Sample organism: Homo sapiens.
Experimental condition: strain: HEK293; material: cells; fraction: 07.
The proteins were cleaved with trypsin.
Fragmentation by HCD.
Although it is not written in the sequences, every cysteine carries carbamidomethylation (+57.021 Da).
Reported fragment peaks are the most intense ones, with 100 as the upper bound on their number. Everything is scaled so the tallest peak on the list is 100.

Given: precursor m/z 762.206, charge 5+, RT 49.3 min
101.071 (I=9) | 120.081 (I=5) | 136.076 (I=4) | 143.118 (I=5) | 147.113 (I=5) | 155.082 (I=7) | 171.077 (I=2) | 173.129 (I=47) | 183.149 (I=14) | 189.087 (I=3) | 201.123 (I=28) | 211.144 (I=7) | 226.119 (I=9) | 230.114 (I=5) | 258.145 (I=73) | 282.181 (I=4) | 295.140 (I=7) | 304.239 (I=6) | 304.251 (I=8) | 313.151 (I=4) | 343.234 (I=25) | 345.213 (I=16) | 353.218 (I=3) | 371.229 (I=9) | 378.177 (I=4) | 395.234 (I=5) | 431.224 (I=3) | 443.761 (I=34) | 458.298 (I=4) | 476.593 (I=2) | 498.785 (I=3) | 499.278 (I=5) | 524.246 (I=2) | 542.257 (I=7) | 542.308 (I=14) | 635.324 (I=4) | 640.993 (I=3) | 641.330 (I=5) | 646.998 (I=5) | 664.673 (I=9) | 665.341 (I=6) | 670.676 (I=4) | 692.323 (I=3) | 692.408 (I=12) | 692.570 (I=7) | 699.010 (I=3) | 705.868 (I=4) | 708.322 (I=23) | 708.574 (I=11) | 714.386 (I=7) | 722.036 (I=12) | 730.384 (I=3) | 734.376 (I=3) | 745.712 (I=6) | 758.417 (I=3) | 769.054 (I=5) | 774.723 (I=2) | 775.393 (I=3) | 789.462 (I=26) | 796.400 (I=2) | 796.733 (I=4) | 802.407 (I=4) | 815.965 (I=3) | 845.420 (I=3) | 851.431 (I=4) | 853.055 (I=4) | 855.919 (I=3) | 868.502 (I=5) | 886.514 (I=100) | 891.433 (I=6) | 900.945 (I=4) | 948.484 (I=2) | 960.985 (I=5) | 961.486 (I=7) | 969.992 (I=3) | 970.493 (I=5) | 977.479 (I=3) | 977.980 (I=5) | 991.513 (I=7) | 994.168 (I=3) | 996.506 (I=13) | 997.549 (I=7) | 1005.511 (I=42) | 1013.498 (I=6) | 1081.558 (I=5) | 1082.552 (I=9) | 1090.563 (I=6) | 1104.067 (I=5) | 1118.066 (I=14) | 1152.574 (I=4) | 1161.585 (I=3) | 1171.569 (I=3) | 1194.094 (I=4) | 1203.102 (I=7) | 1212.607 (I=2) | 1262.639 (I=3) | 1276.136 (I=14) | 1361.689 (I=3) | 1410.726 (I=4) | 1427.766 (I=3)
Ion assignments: 101.071 is immonium Q, 147.113 is y(1), 155.082 is int. PG, 171.077 is int. ST-H2O, 173.129 is a(2), 183.149 is int. LP-CO, 189.087 is int. ST, 201.123 is b(2), 211.144 is int. LP, 226.119 is int. QP, 230.114 is int. TQ, 258.145 is b(3), 282.181 is int. PIA, 313.151 is int. SAPG, 343.234 is a(4), 345.213 is y(3), 353.218 is b(4)-H2O, 371.229 is b(4), 395.234 is y(7)²⁺, 443.761 is y(8)²⁺, 458.298 is y(4), 476.593 is y(14)³⁺, 498.785 is y(9)-H2O²⁺, 499.278 is y(9)-NH3²⁺, 542.257 is int. PGASTQ, 542.308 is int. PPPHL, 692.408 is y(6), 705.868 is y(14)-NH3²⁺, 714.386 is y(14)²⁺, 722.036 is y(22)³⁺, 789.462 is y(7), 868.502 is y(8)-H2O, 886.514 is y(8), 997.549 is y(9)-NH3, 1005.511 is y(21)-NH3²⁺, 1082.552 is y(22)²⁺, 1410.726 is y(14)-NH3, 1427.766 is y(14)
Best hit: SLGLPIAASSEGHRLPGHGPLSSSAPGASTQPPPHLPTK (prob. 90%)
Modified residues: none | Chemical formula: C167H268N50O52 | Theoretical neutral mass: 3805.9864 Da | Matched intensity: 64% | Source protein: BRD4-interacting chromatin-remodeling complex-associated protein (BICRA, Q9NZM4) | Observed mass: 3805.994 Da